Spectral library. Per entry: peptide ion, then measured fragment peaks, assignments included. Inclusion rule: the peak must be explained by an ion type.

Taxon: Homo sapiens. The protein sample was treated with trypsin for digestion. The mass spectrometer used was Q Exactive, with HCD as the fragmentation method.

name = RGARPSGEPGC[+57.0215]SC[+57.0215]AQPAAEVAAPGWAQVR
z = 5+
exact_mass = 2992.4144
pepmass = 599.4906
Product m/z	abundance	label
101.071	20	immonium Q
102.055	15	immonium E
127.086	7	internal PG-28
133.043	24	immonium C(cam)
141.102	15	internal PA-28
155.082	14	internal PG
159.092	28	immonium W
169.096	34	internal PA
175.119	22	y1
200.103	6	internal AQ
201.086	5	internal AE
240.133	30	internal PAA
274.187	5	y2
369.176	42	internal PAAE
402.245	5	y3
406.212	29	b8^2
407.220	68	y7^2
473.281	26	y4
483.249	47	b10^2
563.263	31	b11^2
597.773	13	b12-18^2
606.777	34	b12^2
659.360	22	y5
686.797	24	b13^2
716.385	46	y6
722.311	28	b14^2
786.341	94	b15^2
813.434	100	y7
870.390	5	b17^2
884.467	22	y8
955.504	24	y9
970.423	40	b19^2
Estimated confidence: 99%

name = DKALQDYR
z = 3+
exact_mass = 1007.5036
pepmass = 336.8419
Product m/z	abundance	label
101.072	38	immonium Q
136.076	70	immonium Y
158.093	25	y1-17
175.119	100	y1
226.119	23	b2-18
244.130	52	b2
297.155	29	b3-18
315.166	60	b3
321.157	8	y2-17
428.252	10	b4
453.209	51	y3
564.240	54	y4-17
Estimated confidence: 95%

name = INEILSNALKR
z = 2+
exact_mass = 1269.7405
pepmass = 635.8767
Product m/z	abundance	label
102.055	9	immonium E
175.119	83	y1
183.113	14	internal LS-18
200.139	7	a2
201.123	7	internal LS
211.108	14	b2-17
215.139	9	internal EI-28
216.098	9	internal NE-28
226.082	8	internal NE-18
228.134	43	b2
243.132	12	internal EI
244.092	33	internal NE
273.119	9	internal SNA
329.181	6	a3
340.150	12	b3-17
357.176	81	b3
416.297	7	y3
457.791	7	y8^2
470.260	9	b4
579.338	13	y10^2
601.375	9	y5
688.408	62	y6
784.468	7	y7-17
801.493	100	y7
914.578	38	y8
1043.622	35	y9
1157.671	14	y10
Estimated confidence: 99%